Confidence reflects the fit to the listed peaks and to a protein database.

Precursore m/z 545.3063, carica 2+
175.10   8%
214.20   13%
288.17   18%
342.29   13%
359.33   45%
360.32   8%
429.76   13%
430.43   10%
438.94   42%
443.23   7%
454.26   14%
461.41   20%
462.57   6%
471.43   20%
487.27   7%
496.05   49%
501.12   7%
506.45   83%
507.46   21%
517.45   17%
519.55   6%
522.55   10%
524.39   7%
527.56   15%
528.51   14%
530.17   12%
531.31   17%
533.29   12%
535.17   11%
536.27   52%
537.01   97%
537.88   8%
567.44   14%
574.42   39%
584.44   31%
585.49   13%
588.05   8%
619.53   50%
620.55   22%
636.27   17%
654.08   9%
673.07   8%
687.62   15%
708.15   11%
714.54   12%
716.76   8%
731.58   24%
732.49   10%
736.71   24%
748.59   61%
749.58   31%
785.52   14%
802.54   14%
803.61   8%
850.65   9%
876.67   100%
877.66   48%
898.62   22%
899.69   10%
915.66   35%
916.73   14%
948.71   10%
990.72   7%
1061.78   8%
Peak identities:
214.20,b(2)
342.29,b(3)
359.33,y(3)
360.32,y(3)+i
438.94,y(7)(2+)
454.26,b(4)-NH3
471.43,b(4)
496.05,y(8)(2+)
506.45,y(4)
507.46,y(4)+i
536.27,parent-H2O(2+)
567.44,b(5)-NH3
584.44,b(5)
585.49,b(5)+i
619.53,y(5)
620.55,y(5)+i
714.54,b(6)-NH3
731.58,b(6) or y(6)-NH3
748.59,y(6)
749.58,y(6)+i
785.52,b(7)-NH3
802.54,b(7)
803.61,b(7)+i
876.67,y(7)
877.66,y(7)+i
898.62,b(8)-NH3
899.69,b(8)-NH3+i
915.66,b(8)
916.73,b(8)+i
990.72,y(8)
Shortlist: {"VNQELFAIR": 0.99}
PTMs: none | Precursor error: +0.2 ppm | Explained intensity: 64% | Bonds covered: 8 of 8

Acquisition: This sample is of Selaginella moellendorffii origin. The sample: run type: fraction series; material: green tissue; extract: native protein extract, size exclusion chromatography; fraction: SEC fraction 05. Peptides were produced with trypsin as the protease. Instrument = Orbitrap Fusion Lumos. The fragment scans are low resolution (about ±0.5 m/z).